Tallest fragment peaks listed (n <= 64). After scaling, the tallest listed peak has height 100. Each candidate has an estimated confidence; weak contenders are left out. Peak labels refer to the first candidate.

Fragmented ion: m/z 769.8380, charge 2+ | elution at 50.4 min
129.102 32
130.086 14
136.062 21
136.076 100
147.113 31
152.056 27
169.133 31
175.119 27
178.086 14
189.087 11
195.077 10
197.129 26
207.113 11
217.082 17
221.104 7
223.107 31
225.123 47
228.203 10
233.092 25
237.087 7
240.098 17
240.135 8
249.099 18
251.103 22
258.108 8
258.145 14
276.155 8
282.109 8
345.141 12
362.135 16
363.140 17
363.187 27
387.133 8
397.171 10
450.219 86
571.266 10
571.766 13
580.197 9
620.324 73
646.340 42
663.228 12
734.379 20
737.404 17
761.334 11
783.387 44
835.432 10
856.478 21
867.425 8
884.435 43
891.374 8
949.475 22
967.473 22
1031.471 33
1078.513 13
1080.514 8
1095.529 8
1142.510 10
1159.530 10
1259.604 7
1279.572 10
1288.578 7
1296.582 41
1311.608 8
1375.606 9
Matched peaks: y1 = 147.11; y2 = 276.16; y3 = 363.19; y4 = 450.22; y6 = 620.32; y7 = 783.39; y8 = 884.44; y9 = 1031.47; y10 = 1159.53; y11 = 1288.58; y12 = 1375.61; b2 = 251.10; y1-H2O = 129.10; y1-NH3 = 130.09; y2-H2O = 258.15; y9-CH4SO = 967.47; y10-CH4SO = 1095.53; y10-NH3 = 1142.51; y10-H2O++ = 571.27; y12-CH4SO = 1311.61; b2-H2O = 233.09; b3-H2O = 362.14; a2 = 223.11; SE-CO internal = 189.09; SE internal = 217.08; EQ-H2O internal = 240.10; EQ internal = 258.11; SEQ internal = 345.14; imm. Y = 136.08; y10-H2O++ iso1 = 571.77
Sequences that fit:
- YSEQM[+15.9949]TYGISSEK [99%]
Modified residues: oxidation on M5
Elemental formula: C65H99N15O26S
Calculated mass: 1537.6606 Da
Precursor error: +0.5 ppm
Share of listed intensity explained: 58%
Backbone bonds with an ion: 11 of 12
Protein match: Inhibitor of nuclear factor kappa-B kinase subunit alpha (CHUK, O15111)
Species: Homo sapiens
Stretches of unproven order: G8-I9

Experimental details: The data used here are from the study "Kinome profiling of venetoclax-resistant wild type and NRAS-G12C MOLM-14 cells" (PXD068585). The sample material stems from Homo sapiens. Cell lysates (1 mg protein) enriched on multiplexed kinase inhibitor beads, eluted, reduced/alkylated, trypsin digested, C18 desalted; 120-min C18 nanoLC gradient, Orbitrap DDA (HCD, 20 dependent scans). Sample details: strain: MOLM-14; material: cells; genotype: NRAS G12C; extract: multiplexed kinase inhibitor bead enrichment. Proteolysis was carried out with trypsin. The fragmentation method was HCD, and the measurements were made on Q Exactive HF.